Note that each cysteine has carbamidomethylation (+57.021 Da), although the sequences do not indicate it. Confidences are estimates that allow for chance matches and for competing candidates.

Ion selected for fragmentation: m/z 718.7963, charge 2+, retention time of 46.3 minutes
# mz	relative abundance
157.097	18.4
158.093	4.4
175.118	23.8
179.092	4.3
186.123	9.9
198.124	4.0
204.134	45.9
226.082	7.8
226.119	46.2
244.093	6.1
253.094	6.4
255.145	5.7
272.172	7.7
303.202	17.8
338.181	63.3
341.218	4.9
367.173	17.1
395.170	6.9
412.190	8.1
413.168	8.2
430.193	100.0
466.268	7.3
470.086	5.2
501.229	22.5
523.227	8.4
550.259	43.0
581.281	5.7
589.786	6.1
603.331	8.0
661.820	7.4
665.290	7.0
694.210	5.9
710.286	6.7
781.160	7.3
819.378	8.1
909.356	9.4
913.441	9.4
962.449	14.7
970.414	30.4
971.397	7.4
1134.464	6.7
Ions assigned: [(175.118, "y1"), (338.181, "y2"), (550.259, "y4"), (665.290, "y5"), (909.356, "y7"), (157.097, "b2"), (158.093, "y1-NH3"), (710.286, "parent-NH3++")]
ID: GVENGAEDDPDYR - very high
Theoretical neutral mass: 1435.5852 Da
Backbone bonds with an ion: 6 of 12
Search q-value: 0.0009
Further peaks fit a co-eluting peptide: AADHQSTMGAYVGK/2 at m/z 718.33, with y2 204.134, y3 303.202, y4 466.268, b5 523.227, y9 913.441

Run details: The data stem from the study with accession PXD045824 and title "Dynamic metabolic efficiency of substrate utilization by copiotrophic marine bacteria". Species listed for the study: Alteromonas macleodii and Ruegeria pomeroyi DSS-3. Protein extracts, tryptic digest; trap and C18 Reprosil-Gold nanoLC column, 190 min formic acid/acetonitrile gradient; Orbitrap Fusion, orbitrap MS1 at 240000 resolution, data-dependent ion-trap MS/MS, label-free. Proteins were subjected to digestion with trypsin. Mass spectrometer used: Orbitrap Fusion.